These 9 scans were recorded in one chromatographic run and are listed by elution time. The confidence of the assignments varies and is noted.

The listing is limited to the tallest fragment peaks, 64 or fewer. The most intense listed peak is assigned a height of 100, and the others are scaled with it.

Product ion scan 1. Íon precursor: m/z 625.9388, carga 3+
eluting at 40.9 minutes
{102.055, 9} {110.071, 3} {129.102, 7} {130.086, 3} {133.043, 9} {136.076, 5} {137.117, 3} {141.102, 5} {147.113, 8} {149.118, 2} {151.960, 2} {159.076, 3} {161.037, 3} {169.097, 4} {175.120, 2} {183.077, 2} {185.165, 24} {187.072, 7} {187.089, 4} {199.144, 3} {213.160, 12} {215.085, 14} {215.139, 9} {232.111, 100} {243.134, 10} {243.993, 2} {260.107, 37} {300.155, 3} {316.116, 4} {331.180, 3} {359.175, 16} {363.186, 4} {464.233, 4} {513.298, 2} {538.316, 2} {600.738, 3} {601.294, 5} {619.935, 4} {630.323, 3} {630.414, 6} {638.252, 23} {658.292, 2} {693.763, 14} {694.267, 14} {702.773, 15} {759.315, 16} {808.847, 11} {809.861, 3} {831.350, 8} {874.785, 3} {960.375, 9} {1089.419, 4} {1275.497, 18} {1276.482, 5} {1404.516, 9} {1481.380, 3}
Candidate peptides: {"C(+57.02)VVLEGEEEDDHTSEK": "near certain"}
Fragment assignments: 102.055 immonium E; 110.071 immonium H; 129.102 y1-H2O; 130.086 y1-NH3; 133.043 a1; 147.113 y1; 159.076 internal EG-CO; 185.165 internal VL-CO; 187.072 internal EG; 199.144 internal VV; 213.160 internal VL; 215.139 internal LE-CO; 232.111 a2; 243.134 internal LE; 260.107 b2; 300.155 internal LEG; 316.116 internal EGE; 331.180 a3; 359.175 b3; 363.186 y3; 464.233 y4; 600.738 y10-H2O^2; 601.294 b5; 619.935 prec-H2O^3; 638.252 y11^2; 693.763 y12-H2O^2; 694.267 y12-NH3^2; 702.773 y12^2; 759.315 y13^2; 808.847 y14^2; 831.350 y7; 960.375 y8; 1089.419 y9; 1275.497 b11; 1404.516 y12

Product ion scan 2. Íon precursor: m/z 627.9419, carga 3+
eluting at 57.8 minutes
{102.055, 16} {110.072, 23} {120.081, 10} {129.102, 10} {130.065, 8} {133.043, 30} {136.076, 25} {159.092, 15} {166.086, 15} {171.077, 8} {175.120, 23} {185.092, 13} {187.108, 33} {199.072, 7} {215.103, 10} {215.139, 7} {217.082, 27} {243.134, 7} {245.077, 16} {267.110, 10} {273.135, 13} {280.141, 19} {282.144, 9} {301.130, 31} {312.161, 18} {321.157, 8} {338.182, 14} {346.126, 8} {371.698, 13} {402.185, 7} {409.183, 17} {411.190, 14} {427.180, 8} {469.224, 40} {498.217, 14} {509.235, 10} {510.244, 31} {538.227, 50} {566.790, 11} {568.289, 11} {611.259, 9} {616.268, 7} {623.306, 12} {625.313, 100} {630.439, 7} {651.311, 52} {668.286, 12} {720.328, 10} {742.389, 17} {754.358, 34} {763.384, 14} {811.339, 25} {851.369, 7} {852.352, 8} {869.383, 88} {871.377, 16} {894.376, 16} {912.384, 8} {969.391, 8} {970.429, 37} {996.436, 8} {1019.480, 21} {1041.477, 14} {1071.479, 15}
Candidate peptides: {"AAHEEIC(+57.02)TTN(+0.98)EGVMYR": "near certain"}
Fragment assignments: 102.055 immonium E; 110.072 immonium H; 133.043 immonium C(cam); 136.076 immonium Y; 175.120 y1; 199.072 internal TN(+0.98)-H2O; 215.139 internal EI-CO; 217.082 internal TN(+0.98); 243.134 internal EI; 245.077 internal N(+0.98)E; 267.110 internal HE; 280.141 b3; 321.157 y2-NH3; 338.182 y2; 346.126 internal TN(+0.98)E; 409.183 b4; 469.224 y3; 498.217 b9-H2O^2; 509.235 internal HEEI; 538.227 b5; 568.289 y4; 625.313 y5; 651.311 b6; 754.358 y6; 811.339 b7; 851.369 y7-H2O; 852.352 y7-NH3; 869.383 y7; 894.376 b8-H2O; 912.384 b8; 970.429 y8; 1071.479 y9

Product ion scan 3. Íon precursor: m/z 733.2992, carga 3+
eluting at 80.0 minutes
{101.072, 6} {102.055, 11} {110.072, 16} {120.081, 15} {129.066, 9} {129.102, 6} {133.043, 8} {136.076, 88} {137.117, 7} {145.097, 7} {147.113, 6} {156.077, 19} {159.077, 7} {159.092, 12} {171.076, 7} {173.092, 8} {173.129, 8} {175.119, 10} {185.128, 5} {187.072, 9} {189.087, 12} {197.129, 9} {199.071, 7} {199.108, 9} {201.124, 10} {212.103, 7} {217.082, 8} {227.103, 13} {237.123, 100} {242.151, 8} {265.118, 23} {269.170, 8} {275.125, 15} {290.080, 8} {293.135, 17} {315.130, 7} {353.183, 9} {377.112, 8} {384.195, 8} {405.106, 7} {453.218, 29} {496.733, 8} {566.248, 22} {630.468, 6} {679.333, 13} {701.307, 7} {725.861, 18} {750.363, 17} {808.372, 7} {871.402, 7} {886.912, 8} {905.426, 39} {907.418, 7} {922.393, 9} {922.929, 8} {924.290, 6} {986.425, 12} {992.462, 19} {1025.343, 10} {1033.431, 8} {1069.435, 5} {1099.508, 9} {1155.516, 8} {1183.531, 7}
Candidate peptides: {"TYSEC(+57.02)EDGTYSPEISWHH": "near certain"}
Fragment assignments: 102.055 immonium E; 110.072 immonium H; 133.043 immonium C(cam); 136.076 immonium Y; 156.077 y1; 159.077 internal GT; 159.092 immonium W; 173.129 internal IS-CO; 189.087 internal SE-CO; 199.071 internal SE-H2O; 199.108 internal PE-CO; 201.124 internal IS; 217.082 internal SE; 227.103 internal PE; 237.123 a2; 265.118 b2; 275.125 y2-H2O; 290.080 internal EC(+57.02); 293.135 y2; 377.112 internal SEC(+57.02); 405.106 internal C(+57.02)ED; 453.218 y7^2; 496.733 y8^2; 566.248 y4; 679.333 y5; 808.372 y6; 905.426 y7; 992.462 y8; 1025.343 b9-H2O; 1155.516 y9

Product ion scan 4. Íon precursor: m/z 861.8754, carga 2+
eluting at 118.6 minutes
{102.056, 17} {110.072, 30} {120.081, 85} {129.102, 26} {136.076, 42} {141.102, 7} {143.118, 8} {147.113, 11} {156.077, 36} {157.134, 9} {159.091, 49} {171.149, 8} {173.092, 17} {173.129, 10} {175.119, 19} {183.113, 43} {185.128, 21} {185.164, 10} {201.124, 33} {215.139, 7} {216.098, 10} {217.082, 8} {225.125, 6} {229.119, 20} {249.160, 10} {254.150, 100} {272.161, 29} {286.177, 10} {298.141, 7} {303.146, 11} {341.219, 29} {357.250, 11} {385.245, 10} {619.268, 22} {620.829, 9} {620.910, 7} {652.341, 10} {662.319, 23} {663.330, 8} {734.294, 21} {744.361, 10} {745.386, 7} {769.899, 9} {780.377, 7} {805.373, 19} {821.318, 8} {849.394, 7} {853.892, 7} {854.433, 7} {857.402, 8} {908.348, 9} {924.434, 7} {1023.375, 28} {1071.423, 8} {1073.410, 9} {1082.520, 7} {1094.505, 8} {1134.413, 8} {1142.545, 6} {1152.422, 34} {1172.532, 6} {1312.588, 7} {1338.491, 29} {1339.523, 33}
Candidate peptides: {"VTALWEDSSN(+0.98)GQMFH": "near certain"}
Fragment assignments: 102.056 immonium E; 110.072 immonium H; 120.081 immonium F; 156.077 y1; 157.134 internal AL-CO; 159.091 immonium W; 173.092 internal TA; 173.129 a2; 183.113 b2-H2O; 185.128 internal AL; 201.124 b2; 254.150 b3-H2O; 272.161 b3; 286.177 internal TAL; 303.146 y2; 357.250 a4; 385.245 b4; 619.268 y5; 734.294 y6; 821.318 y7; 908.348 y8; 1023.375 y9; 1134.413 y10-H2O; 1152.422 y10; 1338.491 y11

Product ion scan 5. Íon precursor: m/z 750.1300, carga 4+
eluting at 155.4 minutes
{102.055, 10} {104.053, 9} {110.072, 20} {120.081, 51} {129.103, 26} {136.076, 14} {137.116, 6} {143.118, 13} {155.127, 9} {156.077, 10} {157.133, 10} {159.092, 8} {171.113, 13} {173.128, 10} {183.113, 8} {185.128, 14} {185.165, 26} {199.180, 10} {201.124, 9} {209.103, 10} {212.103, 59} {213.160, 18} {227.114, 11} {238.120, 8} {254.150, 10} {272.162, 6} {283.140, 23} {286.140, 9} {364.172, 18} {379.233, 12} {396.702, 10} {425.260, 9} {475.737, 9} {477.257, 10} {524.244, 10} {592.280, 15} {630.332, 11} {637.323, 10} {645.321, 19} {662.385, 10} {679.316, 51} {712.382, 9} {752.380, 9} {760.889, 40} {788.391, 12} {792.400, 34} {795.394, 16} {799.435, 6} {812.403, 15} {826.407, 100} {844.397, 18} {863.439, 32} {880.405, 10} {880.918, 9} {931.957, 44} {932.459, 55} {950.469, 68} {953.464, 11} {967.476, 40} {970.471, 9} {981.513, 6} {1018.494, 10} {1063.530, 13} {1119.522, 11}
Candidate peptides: {"KVADALTNAVAHVDDMPNALSALSDLHAH selected as M+1": "very likely"}
Fragment assignments: 104.053 immonium M; 110.072 immonium H; 143.118 internal VA-CO; 156.077 y1; 157.133 internal AL-CO; 171.113 internal VA; 173.128 internal LS-CO; 183.113 internal LS-H2O; 185.128 internal AL; 201.124 internal LS; 209.103 y2-H2O; 212.103 internal PN; 227.114 y2; 254.150 internal ALS-H2O; 272.162 internal ALS; 283.140 internal PNA; 286.140 internal VAD; 364.172 y3; 396.702 y7^2; 475.737 y9^2; 477.257 y4; 592.280 y5; 645.321 b19^3; 679.316 y6; 752.380 b15-NH3^2; 760.889 b15^2; 792.400 y7; 826.407 b16^2; 863.439 y8; 931.957 b18^2; 932.459 y9-H2O; 950.469 y9; 967.476 b19^2

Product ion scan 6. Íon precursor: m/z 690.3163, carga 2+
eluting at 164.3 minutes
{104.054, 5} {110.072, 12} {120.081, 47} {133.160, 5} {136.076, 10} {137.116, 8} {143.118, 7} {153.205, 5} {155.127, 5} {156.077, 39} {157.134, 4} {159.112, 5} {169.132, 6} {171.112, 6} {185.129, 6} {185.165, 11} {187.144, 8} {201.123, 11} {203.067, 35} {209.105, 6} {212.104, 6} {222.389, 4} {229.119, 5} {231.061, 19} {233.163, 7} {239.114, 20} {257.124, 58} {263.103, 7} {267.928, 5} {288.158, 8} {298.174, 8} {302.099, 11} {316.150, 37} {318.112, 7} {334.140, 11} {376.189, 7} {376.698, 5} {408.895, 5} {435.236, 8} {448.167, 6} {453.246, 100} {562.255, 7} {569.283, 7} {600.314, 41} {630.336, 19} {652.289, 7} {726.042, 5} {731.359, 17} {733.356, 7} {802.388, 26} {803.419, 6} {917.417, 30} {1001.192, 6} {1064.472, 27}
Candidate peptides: {"SDIFDAMFPVTH": "near certain"}
Fragment assignments: 104.054 immonium M; 110.072 immonium H; 120.081 immonium F; 156.077 y1; 201.123 internal VT; 203.067 b2; 229.119 internal DI; 239.114 y2-H2O; 257.124 y2; 263.103 internal FD; 288.158 a3; 298.174 internal PVT; 316.150 b3; 318.112 internal DAM; 334.140 internal FDA; 376.189 internal DIF; 435.236 y4-H2O; 453.246 y4; 600.314 y5; 731.359 y6; 802.388 y7; 917.417 y8; 1064.472 y9

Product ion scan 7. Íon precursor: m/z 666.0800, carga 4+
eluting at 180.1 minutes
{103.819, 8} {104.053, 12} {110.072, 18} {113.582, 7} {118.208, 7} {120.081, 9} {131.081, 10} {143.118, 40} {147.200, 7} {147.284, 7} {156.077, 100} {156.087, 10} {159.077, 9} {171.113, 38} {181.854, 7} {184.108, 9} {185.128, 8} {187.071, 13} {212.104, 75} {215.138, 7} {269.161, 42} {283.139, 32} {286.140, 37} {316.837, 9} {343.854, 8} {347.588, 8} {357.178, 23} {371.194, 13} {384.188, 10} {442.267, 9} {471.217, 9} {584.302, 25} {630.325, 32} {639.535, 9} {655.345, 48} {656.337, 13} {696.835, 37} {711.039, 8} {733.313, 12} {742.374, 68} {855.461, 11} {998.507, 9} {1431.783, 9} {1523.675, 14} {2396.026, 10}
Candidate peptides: {"VADALTNAVAHVDDMPNALSALSDLH selected as M+1": "likely", "VADALTNAVAHVDDMPN(+0.98)ALSALSDLH": "long shot", "VADALTN(+0.98)AVAHVDDMPNALSALSDLH": "long shot"}
Fragment assignments (top candidate): 104.053 immonium M; 110.072 immonium H; 131.081 internal SA-CO; 143.118 a2; 156.077 y1; 159.077 internal SA; 171.113 b2; 184.108 internal PN-CO; 185.128 internal AL; 187.071 internal AD; 212.104 internal PN; 215.138 internal LT; 269.161 y2; 283.139 internal PNA; 286.140 b3; 357.178 b4; 371.194 internal ADAL; 384.188 y3; 471.217 y4; 584.302 y5; 630.325 b13-H2O^2; 655.345 y6; 696.835 b14^2; 742.374 y7; 855.461 b9

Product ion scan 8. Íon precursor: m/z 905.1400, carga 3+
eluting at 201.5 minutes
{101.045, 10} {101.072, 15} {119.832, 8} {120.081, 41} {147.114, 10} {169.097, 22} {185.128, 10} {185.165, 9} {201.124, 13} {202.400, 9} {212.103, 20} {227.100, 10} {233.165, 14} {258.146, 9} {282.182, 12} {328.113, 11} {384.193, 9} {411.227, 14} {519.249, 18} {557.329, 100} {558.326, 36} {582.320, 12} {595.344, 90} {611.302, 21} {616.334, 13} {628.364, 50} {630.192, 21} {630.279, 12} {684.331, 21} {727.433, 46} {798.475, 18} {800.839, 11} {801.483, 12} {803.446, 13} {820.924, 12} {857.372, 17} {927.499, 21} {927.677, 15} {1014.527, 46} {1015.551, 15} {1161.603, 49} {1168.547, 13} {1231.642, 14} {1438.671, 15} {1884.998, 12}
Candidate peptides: {"LAPESEETPLTAAQLFSEAVAPAIEK selected as M+1": "very likely"}
Fragment assignments: 101.072 immonium Q; 120.081 immonium F; 147.114 y1; 169.097 internal AP; 185.128 b2; 227.100 internal PE; 258.146 y2-H2O; 282.182 b3; 411.227 b4; 557.329 y5; 582.320 internal PLTAAQ; 628.364 y6; 727.433 y7; 798.475 y8; 857.372 b8; 927.499 y9; 1014.527 y10; 1161.603 y11

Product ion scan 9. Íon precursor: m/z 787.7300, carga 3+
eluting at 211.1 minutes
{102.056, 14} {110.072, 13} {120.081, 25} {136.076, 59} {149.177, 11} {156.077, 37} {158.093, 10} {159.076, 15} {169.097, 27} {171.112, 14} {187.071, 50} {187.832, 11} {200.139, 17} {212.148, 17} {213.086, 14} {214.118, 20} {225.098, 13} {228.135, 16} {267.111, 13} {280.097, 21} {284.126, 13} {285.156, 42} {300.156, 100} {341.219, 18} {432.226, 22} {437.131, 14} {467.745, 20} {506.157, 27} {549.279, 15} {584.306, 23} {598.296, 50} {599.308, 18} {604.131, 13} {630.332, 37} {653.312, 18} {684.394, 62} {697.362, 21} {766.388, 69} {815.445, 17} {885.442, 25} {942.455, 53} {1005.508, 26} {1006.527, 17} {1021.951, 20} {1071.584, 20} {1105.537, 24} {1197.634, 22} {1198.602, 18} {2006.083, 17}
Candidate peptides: {"DALVNAVVDSLSAYGSTVSNLQH selected as M+1": "very likely"}
Fragment assignments: 110.072 immonium H; 136.076 immonium Y; 156.077 y1; 159.076 a2; 187.071 b2; 267.111 y2-NH3; 285.156 internal VNA; 300.156 b3; 584.306 b6; 598.296 y5; 697.362 y6; 885.442 y8; 942.455 y9; 1105.537 y10

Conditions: The sample was obtained from Homo sapiens. The sample: material: formalin-fixed paraffin-embedded tumor tissue; clinical group: diffuse large B-cell lymphoma; mixed: patient tumor and super-SILAC cell line standard; extract: tryptic peptides, strong anion exchange fractionation. Method used for fragmentation: HCD.